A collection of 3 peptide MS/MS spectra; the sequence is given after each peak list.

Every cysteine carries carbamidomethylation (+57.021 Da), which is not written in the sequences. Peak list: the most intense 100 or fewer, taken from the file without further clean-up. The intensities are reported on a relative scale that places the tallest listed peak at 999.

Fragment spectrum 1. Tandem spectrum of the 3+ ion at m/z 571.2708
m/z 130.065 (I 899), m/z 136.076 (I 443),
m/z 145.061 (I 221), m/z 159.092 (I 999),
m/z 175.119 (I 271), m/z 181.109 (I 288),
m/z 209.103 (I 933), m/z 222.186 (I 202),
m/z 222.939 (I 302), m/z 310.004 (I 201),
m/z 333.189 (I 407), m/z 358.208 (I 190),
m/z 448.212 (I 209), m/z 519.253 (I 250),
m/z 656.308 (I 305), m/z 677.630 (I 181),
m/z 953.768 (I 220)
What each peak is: 175.119 -> y1 +R, 333.189 -> y3 +TG, 448.212 -> y4 +D, 519.253 -> y5 +A, 656.308 -> y6 +H, 209.103 -> b2 +HA, 181.109 -> a2, 136.076 -> imm(Y)
Peptide matches:
#1 HAYDDDLLIHADTGR, 0.90
Backbone bonds with an ion: 6 of 14 | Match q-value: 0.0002 | Stretches of unproven order: H1-A2, Y3-I9, T13-G14

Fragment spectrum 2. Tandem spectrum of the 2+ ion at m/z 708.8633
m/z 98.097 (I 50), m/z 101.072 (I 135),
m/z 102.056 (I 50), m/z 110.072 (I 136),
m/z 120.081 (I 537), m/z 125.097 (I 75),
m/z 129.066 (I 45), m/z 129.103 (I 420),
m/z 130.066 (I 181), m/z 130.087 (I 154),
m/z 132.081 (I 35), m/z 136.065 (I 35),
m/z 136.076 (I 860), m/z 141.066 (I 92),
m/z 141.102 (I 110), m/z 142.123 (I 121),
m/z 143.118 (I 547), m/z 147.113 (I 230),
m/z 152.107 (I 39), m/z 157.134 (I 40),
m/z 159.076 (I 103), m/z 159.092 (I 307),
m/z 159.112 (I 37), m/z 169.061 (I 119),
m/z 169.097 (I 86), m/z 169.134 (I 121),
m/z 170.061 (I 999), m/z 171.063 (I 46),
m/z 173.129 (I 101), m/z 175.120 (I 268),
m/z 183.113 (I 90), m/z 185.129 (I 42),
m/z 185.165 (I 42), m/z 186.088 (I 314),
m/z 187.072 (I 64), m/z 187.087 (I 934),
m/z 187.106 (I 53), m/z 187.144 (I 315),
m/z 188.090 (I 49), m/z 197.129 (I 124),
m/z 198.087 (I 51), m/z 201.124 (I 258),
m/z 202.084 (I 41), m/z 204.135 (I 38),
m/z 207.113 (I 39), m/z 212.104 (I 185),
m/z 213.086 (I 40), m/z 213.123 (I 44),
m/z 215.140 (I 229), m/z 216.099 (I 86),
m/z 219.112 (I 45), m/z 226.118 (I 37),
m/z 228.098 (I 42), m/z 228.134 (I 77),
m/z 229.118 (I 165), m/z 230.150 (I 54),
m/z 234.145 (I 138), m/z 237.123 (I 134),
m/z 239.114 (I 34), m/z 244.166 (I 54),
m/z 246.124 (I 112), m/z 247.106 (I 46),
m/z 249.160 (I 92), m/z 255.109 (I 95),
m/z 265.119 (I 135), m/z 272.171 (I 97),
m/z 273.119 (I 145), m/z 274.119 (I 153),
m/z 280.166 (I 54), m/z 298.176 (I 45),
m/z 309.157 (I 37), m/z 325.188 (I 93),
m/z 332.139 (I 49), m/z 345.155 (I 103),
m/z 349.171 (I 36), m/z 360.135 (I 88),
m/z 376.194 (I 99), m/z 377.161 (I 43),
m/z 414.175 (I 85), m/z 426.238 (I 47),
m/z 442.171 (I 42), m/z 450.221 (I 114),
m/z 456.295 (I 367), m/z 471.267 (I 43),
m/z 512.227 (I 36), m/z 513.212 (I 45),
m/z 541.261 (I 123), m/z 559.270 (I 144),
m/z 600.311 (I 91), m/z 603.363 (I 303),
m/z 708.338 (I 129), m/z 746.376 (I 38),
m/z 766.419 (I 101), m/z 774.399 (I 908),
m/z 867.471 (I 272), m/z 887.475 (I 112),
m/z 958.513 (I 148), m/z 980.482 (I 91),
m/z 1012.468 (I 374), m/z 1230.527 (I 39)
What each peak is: 147.113 -> y1 +K, 234.145 -> y2 +S, 349.171 -> y3 +D, 450.221 -> y4 +T, 774.399 -> y7 +PNI, 887.475 -> y8 +I, 958.513 -> y9 +A, 186.088 -> b2 +AN, 273.119 -> b3 +S, 129.103 -> y1-H2O, 130.087 -> y1-NH3, 332.139 -> y3-NH3, 169.061 -> b2-NH3, 255.109 -> b3-H2O, 442.171 -> b4-NH3, 512.227 -> b5-H2O, 513.212 -> b5-NH3, 325.188 -> internal-IPN, 345.155 -> internal-SWA, 426.238 -> internal-PNIT, 541.261 -> internal-PNITD, 159.092 -> imm(W)
Peptide matches:
#1 ANSWAIPNITDSK, 0.90
Backbone bonds with an ion: 9 of 12 | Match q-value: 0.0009 | Stretches of unproven order: A1-N2, P7-I9

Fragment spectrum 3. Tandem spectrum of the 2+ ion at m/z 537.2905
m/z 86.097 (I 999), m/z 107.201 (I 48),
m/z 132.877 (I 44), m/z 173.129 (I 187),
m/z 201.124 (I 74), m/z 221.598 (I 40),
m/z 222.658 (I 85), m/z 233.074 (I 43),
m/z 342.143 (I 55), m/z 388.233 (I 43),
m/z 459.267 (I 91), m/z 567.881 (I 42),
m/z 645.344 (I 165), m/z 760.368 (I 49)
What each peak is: 388.233 -> y3 +VNR, 459.267 -> y4 +A, 645.344 -> y5 +W, 760.368 -> y6 +D, 201.124 -> b2 +LS, 173.129 -> a2, 86.097 -> imm(L/I)
Peptide matches:
#1 LSLDWAVNR, 0.99
Backbone bonds with an ion: 5 of 8 | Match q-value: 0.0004 | Stretches of unproven order: L1-S2, V7-R9

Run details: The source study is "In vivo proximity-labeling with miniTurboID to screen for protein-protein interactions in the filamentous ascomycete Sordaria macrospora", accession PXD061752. In terms of species, the sample is from Sordaria macrospora. Proximity labeling (BioID) with a smaller miniTurboID biotin ligase was tested in the filamentous fungus Sordaria macrospora, using the STRIPAK interactor SCI1 as bait. Strains expressing SCI1-TurboID, SCI1-miniTurboID (complementing a sci1 deletion) or free TurboID (control) were grown in three biological replicates, and biotinylated proteins were enriched and identified by label-free LC-MS. Digest: trypsin. Instrument | Q Exactive HF. Fragments with a clear isotope pattern were recalculated as singly charged ions.